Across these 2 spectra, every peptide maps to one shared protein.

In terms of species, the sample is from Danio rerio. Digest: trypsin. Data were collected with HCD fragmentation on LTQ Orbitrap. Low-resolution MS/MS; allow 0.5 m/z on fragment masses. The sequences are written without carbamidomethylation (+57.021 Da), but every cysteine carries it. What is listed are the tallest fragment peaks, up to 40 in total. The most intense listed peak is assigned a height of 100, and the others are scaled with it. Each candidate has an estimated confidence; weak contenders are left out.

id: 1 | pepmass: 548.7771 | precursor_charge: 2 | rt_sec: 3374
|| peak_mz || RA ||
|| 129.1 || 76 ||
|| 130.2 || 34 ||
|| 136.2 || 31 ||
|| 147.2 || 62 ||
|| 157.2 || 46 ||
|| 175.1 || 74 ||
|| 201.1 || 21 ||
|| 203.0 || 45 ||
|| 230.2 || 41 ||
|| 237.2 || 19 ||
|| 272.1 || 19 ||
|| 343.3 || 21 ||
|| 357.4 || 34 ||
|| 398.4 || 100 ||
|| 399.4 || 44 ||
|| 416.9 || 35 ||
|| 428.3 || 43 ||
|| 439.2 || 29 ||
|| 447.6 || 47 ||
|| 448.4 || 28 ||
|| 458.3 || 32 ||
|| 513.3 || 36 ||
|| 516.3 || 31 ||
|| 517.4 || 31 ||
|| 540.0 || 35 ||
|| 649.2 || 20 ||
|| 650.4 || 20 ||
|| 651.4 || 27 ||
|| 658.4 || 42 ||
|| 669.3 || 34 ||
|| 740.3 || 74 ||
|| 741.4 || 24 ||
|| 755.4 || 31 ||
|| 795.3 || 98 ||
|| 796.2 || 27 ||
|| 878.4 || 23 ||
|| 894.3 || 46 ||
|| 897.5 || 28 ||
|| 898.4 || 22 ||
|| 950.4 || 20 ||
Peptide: AMVHDDAPLK (prob. 0.99)
Assignments:
| m/z | ion |
|---|---|
| 129.1 | y1-H2O+ |
| 147.2 | y1+ |
| 175.1 | a2+ |
| 203.0 | b2+ |
| 272.1 | y5++ |
| 357.4 | y3+ |
| 398.4 | y7++ |
| 428.3 | y4+ |
| 439.2 | b4+ |
| 513.3 | y9++ |
| 540.0 | precursor-H2O++ |
| 651.4 | b6-H2O+ |
| 658.4 | y6+ |
| 669.3 | b6+ |
| 740.3 | b7+ |
| 741.4 | b7+ isotope |
| 795.3 | y7+ |
| 796.2 | y7+ isotope |
| 894.3 | y8+ |
| 950.4 | b9+ |

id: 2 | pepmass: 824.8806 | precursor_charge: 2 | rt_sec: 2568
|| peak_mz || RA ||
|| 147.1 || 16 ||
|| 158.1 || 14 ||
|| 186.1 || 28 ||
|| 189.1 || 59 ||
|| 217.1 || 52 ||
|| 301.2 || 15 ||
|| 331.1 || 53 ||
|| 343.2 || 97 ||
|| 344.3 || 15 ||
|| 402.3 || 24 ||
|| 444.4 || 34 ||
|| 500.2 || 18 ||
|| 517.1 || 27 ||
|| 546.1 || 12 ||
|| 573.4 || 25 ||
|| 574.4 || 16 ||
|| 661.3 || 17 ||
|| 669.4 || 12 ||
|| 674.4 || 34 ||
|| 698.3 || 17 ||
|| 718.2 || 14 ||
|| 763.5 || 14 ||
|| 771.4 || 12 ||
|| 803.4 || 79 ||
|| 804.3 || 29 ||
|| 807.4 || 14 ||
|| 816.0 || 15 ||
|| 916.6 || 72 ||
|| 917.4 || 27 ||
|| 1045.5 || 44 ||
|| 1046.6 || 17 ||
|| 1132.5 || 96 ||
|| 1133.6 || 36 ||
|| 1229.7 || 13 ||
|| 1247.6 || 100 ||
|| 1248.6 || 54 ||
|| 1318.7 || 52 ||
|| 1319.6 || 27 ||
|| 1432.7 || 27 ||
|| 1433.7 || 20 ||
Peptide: SENADSEIETETPVK (prob. 0.99)
Assignments:
| m/z | ion |
|---|---|
| 147.1 | y1+ |
| 189.1 | a2+ |
| 217.1 | b2+ |
| 331.1 | b3+ |
| 343.2 | y3+ |
| 402.3 | b4+ or y7++ |
| 444.4 | y4+ |
| 500.2 | b5-NH3+ |
| 517.1 | b5+ |
| 573.4 | y5+ |
| 674.4 | y6+ |
| 803.4 | y7+ |
| 804.3 | y7+ isotope |
| 816.0 | precursor-H2O++ |
| 916.6 | y8+ |
| 917.4 | y8+ isotope |
| 1045.5 | y9+ |
| 1046.6 | y9+ isotope |
| 1132.5 | y10+ |
| 1133.6 | y10+ isotope |
| 1247.6 | y11+ |
| 1248.6 | y11+ isotope |
| 1318.7 | y12+ |
| 1319.6 | y12+ isotope |
| 1432.7 | y13+ |
| 1433.7 | y13+ isotope |

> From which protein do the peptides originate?
Vitellogenin 2 (vtg2, Q1MTC4).